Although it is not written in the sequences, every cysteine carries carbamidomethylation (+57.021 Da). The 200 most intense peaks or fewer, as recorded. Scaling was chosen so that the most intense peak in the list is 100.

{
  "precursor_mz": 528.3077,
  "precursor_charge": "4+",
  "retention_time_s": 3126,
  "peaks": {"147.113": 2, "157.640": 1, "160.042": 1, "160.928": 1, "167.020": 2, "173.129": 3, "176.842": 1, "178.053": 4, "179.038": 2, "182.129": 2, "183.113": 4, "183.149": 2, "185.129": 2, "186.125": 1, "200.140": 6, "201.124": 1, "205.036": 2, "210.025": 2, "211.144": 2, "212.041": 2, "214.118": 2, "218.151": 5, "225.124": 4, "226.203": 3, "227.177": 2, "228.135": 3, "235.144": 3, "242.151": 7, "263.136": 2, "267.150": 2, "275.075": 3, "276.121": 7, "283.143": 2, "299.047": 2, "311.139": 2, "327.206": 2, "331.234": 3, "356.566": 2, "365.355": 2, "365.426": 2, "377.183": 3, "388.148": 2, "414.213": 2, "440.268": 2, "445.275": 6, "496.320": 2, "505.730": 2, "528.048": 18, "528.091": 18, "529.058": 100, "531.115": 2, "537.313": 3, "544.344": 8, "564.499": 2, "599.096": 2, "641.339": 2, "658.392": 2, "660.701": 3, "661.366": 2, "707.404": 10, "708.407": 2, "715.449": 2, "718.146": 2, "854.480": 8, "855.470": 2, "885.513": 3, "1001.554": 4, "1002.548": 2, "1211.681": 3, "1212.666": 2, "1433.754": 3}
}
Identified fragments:
| m/z | ion |
|---|---|
| 147.113 | y_1 |
| 200.140 | y_2-H2O |
| 201.124 | y_2-NH3 |
| 218.151 | y_2 |
| 225.124 | b_2-NH3 |
| 242.151 | b_2 |
| 327.206 | int. VNL |
| 331.234 | y_3 |
| 377.183 | int. YVN |
| 445.275 | y_4 |
| 544.344 | y_5 |
| 707.404 | y_6 |
| 708.407 | y_6 M+1 |
| 854.480 | y_7 |
| 885.513 | y_15++ |
| 1001.554 | y_8 |
| 1211.681 | y_10 |
Sequence: IQVSNTKKPLFFYVNLAK, 99%
Modified residues: none
Formula: C101H160N24O25
Precursor error: +1.4 ppm
Matched intensity: 24%
Precursor neutral mass: 2109.202 Da

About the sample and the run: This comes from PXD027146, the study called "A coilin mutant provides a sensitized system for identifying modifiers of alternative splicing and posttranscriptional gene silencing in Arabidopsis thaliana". Sample species: Arabidopsis thaliana. Experimental condition: strain: Col-0; material: seedlings; time: 2 weeks old. Digestion protease: trypsin. Spectra were acquired by HCD fragmentation; the instrument was Q Exactive.